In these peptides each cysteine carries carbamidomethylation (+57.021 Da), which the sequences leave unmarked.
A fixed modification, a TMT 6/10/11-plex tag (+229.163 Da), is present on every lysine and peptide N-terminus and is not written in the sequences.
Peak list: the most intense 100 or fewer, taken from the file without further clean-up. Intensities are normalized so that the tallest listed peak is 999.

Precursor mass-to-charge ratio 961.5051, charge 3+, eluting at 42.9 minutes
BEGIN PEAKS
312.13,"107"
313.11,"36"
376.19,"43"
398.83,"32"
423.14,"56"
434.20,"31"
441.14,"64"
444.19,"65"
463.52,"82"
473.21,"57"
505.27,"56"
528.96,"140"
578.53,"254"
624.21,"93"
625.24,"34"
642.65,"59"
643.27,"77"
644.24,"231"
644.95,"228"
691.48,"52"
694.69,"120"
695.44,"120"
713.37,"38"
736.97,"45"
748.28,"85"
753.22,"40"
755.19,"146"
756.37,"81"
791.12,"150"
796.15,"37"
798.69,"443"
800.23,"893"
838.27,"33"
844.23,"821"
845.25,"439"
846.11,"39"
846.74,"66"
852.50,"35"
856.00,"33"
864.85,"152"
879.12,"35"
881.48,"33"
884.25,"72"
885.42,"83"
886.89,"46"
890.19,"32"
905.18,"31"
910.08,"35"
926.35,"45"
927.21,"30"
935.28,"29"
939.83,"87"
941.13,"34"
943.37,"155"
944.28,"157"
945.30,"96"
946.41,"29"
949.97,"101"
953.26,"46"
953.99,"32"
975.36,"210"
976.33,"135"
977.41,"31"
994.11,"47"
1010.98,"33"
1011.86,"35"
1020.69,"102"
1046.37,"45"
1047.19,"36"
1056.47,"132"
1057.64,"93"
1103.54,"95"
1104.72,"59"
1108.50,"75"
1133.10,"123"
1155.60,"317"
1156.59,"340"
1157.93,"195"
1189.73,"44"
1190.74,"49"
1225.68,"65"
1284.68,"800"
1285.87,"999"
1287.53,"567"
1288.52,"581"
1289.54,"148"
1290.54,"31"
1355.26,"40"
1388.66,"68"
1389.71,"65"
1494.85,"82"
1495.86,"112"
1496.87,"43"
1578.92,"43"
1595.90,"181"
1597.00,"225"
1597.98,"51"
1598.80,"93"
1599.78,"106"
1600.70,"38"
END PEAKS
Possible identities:
  LLQETELVEPLTPSGAMPNQAQMR | 99%
Modifications: only the fixed ones | Chemical formula: C121[13C]4H209N32[15N]O40S2 | Monoisotopic mass: 2881.4881 Da | Mass error: +1.9 ppm | Backbone bonds with an ion: 13 of 23 | Source protein: Receptor tyrosine-protein kinase erbB-2 (ERBB2, P04626) | Residues: 690-713 | Organism: Homo sapiens | Neutral mass: 2881.493 Da | Stretches of unproven order: L1-E4, T5-E6, P10-L11, P13-S14, P18-Q20, Q22-R24
Fragment assignments:
y3 434.20
y4 505.27
b7++ 528.96
y12++ 644.24
y13++ 694.69
b4 713.37
b12++ 798.69
y15++ 800.23
y7 844.23
y7 isotope 845.25
y16++ 864.85
b14-H2O++ 881.48
b6 943.37
y8 975.36
y8 isotope 976.33
b17-H2O++ 1010.98
y9 1046.37
y9 isotope 1047.19
b7 1056.47
b7 isotope 1057.64
y10 1103.54
y10 isotope 1104.72
b8 1155.60
b20++ 1189.73
b9 1284.68
y12 1287.53
y13 1388.66
y13 isotope 1389.71
b11 1494.85
b12 1595.90
y15 1598.80
y15 isotope 1599.78

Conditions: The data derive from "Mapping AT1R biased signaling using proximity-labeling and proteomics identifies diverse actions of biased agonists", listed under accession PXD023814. The sample material stems from Homo sapiens. Sample details: material: cells (streptavidin-enriched proximity-labeled proteins); genotype: doxycycline-inducible AT1R-APEX overexpression; extract: biotin-streptavidin enrichment; method: TMT multiplexed labeling, Orbitrap. The protease used was trypsin. For these spectra the fragmentation method was CID. Fragment masses are of low resolution, good to about 0.5 m/z.